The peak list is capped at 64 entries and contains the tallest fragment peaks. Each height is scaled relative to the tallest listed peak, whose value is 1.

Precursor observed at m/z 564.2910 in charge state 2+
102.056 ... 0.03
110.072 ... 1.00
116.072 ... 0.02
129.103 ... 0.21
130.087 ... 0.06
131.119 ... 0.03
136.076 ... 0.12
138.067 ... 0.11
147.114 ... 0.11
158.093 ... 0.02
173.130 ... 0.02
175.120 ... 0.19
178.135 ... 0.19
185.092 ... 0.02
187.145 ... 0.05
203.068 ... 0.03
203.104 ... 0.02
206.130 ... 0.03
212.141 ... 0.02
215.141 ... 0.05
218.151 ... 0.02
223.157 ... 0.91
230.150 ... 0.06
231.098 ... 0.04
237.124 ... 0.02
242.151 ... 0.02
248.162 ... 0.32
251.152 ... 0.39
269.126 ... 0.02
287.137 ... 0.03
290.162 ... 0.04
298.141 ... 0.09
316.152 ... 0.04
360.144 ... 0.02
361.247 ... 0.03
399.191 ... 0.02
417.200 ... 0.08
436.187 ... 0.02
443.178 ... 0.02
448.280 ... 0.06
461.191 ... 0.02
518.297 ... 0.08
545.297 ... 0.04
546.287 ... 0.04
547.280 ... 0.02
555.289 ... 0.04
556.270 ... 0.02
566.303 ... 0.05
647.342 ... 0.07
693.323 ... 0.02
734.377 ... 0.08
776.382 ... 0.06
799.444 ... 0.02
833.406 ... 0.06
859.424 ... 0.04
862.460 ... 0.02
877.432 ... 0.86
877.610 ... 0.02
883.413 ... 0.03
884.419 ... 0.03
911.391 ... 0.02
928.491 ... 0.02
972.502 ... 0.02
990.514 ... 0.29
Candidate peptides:
  HITEETLER | confident, 99%
Theoretical neutral mass: 1126.5619 Da; Mass error: +5.0 ppm; Matched intensity: 65%; Cleavages seen: 6 of 8; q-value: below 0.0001; Species: Candida albicans; Neutral mass: 1126.567 Da; Residues whose order the peaks leave open: T6-E8
Peak labels: 102.056 immonium E, 110.072 immonium H, 158.093 y(1)-17, 175.120 y(1), 187.145 int. IT-28, 203.104 int. TE-28, 215.141 int. IT, 223.157 a(2), 231.098 int. TE, 251.152 b(2), 287.137 y(2)-17, 360.144 int. TEE, 461.191 int. TEET, 518.297 y(4), 555.289 precursor-18^2, 647.342 y(5), 693.323 b(6)-18, 776.382 y(6), 859.424 y(7)-18, 877.432 y(7), 972.502 y(8)-18, 990.514 y(8)

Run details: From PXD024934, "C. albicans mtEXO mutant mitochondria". Sample organism: Candida albicans. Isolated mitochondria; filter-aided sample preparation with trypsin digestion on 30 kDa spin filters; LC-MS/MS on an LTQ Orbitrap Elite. The sample: material: isolated mitochondria; extract: FASP trypsin digest. Proteolysis: trypsin. Which instrument and fragmentation? LTQ Orbitrap Elite and HCD.